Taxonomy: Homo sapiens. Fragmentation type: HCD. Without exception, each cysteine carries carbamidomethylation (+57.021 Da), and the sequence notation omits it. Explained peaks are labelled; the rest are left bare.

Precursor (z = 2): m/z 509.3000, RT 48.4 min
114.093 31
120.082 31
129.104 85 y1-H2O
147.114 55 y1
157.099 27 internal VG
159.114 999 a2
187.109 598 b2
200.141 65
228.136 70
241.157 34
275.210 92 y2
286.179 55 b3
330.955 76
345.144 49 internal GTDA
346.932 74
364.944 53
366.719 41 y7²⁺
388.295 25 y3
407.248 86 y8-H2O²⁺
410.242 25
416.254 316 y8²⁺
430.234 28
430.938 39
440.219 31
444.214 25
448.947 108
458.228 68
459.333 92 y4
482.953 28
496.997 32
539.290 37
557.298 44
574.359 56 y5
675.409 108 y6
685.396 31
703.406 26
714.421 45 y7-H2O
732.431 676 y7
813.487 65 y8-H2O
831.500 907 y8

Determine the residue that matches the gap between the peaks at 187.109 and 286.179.
It works out to 99.070, which fits valine (V) (residue mass 99.068).

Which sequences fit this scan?
SVVGTDALKK
How sure: firm, 99%